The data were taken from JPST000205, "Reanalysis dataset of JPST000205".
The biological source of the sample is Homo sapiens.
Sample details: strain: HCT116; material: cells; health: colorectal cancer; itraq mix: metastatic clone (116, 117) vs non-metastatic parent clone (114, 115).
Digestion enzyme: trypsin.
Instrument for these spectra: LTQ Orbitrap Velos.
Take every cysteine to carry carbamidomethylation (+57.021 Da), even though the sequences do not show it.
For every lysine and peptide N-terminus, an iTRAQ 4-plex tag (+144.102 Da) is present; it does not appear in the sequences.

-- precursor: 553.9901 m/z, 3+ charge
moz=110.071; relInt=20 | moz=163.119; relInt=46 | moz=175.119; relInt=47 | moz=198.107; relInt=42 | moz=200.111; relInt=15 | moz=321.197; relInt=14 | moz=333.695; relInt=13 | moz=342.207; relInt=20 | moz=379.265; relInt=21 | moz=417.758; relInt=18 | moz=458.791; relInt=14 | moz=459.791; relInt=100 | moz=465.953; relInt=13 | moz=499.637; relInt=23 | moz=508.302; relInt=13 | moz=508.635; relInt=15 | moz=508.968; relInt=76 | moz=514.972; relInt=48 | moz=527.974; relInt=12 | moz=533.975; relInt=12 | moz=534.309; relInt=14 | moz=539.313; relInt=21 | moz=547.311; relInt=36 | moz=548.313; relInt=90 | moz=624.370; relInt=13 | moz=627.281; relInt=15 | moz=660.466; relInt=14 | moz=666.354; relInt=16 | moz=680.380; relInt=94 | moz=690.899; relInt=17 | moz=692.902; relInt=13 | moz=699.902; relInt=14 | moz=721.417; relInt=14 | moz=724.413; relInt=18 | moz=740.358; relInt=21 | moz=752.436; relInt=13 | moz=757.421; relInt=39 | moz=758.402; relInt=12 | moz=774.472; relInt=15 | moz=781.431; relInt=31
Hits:
1. RPERPVGPLTHTR 99%
PTMs: only the fixed ones | Molecular formula: C69[13C]3H122N25[15N]O19 | Mass error: +2.1 ppm | Bonds covered: 7 of 12 | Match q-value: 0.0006
Ions assigned:
moz=110.071; relInt=20; ann=immonium H | moz=163.119; relInt=46; ann=? | moz=175.119; relInt=47; ann=y1+ | moz=198.107; relInt=42; ann=? | moz=200.111; relInt=15; ann=? | moz=321.197; relInt=14; ann=? | moz=333.695; relInt=13; ann=b4-NH3++ | moz=342.207; relInt=20; ann=b4++ | moz=379.265; relInt=21; ann=? | moz=417.758; relInt=18; ann=? | moz=458.791; relInt=14; ann=? | moz=459.791; relInt=100; ann=? | moz=465.953; relInt=13; ann=? | moz=499.637; relInt=23; ann=? | moz=508.302; relInt=13; ann=b8-H2O++ | moz=508.635; relInt=15; ann=? | moz=508.968; relInt=76; ann=? | moz=514.972; relInt=48; ann=? | moz=527.974; relInt=12; ann=? | moz=533.975; relInt=12; ann=? | moz=534.309; relInt=14; ann=? | moz=539.313; relInt=21; ann=? | moz=547.311; relInt=36; ann=? | moz=548.313; relInt=90; ann=precursor-NH3+++ | moz=624.370; relInt=13; ann=b10++ | moz=627.281; relInt=15; ann=? | moz=660.466; relInt=14; ann=? | moz=666.354; relInt=16; ann=? | moz=680.380; relInt=94; ann=y12++ | moz=690.899; relInt=17; ann=? | moz=692.902; relInt=13; ann=b11++ | moz=699.902; relInt=14; ann=? | moz=721.417; relInt=14; ann=? | moz=724.413; relInt=18; ann=y6+ | moz=740.358; relInt=21; ann=? | moz=752.436; relInt=13; ann=? | moz=757.421; relInt=39; ann=? | moz=758.402; relInt=12; ann=? | moz=774.472; relInt=15; ann=? | moz=781.431; relInt=31; ann=y7+